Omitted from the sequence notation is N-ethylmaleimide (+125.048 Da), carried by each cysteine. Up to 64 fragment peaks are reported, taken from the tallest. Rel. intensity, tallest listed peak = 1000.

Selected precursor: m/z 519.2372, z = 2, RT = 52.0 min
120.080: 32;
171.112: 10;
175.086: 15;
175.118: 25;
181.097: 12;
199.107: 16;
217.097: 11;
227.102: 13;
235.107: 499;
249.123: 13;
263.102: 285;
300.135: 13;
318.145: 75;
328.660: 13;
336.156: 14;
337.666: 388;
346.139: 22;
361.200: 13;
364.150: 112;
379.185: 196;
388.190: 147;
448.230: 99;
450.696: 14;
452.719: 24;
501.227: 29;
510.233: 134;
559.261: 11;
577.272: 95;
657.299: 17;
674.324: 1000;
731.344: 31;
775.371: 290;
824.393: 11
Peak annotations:
immonium F	120.080
internal TP-28	171.112
y1	175.118
internal TP-18	181.097
internal TP	199.107
internal PE	227.102
a2	235.107
internal FT	249.123
b2	263.102
y5-18(2+)	328.660
a3	336.156
y5(2+)	337.666
b3-18	346.139
y2	361.200
b3	364.150
y6-18(2+)	379.185
y6(2+)	388.190
y3	448.230
y7-18(2+)	452.719
precursor-18(2+)	510.233
y4-18	559.261
y4	577.272
y5-17	657.299
y5	674.324
y6	775.371
Peptide: DFTPESWR, almost certain, 99%
Mods: none; Molecular formula: C47H64N12O15; Error: -1.5 ppm; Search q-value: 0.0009

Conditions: Species in the dataset: Yarrowia lipolytica and Rhodotorula toruloides. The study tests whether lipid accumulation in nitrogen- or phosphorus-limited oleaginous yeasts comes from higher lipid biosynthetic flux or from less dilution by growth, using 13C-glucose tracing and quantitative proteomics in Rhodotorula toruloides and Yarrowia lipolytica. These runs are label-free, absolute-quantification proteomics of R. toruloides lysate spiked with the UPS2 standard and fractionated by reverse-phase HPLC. The sample: strain: IFO0880; material: cells; method: label-free data-dependent acquisition, Orbitrap Fusion Lumos. The sample was digested using trypsin. These are HCD spectra.